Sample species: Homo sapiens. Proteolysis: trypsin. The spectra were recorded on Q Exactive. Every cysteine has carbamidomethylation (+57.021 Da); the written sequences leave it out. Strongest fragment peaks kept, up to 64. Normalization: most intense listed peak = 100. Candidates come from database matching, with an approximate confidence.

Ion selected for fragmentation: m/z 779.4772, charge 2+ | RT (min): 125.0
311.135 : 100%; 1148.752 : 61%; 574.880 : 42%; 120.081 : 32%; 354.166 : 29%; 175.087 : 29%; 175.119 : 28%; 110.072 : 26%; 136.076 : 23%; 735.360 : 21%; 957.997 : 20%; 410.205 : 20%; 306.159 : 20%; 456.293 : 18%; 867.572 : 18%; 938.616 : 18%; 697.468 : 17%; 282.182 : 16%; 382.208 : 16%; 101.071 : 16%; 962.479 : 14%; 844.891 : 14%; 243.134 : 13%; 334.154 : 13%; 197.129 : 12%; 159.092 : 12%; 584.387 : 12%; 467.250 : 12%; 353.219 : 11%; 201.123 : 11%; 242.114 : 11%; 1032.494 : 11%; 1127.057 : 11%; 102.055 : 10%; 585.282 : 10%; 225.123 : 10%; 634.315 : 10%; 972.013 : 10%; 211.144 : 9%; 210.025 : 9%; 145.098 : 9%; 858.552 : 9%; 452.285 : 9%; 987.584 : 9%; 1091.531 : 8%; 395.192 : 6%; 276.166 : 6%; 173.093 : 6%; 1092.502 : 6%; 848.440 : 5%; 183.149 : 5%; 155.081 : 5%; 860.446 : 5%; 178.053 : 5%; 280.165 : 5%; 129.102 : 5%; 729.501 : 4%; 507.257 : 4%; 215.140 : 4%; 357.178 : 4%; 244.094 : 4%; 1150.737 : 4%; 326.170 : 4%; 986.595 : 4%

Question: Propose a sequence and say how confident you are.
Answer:
1. [Gln->pyro-Glu]-QAQVPLAAVIKPLAR: 99%

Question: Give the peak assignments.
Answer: immonium Q = 101.071, a2 = 155.081, y1 = 175.119, internal-PLA = 282.182, b3 = 311.135, internal-PLAA = 353.219, a4 = 382.208, b4 = 410.205, internal-PLAAV = 452.285, y4 = 456.293, b5 = 507.257, y11++ = 574.880, y5 = 584.387, y6 = 697.468, y8 = 867.572, y9 = 938.616, y11 = 1148.752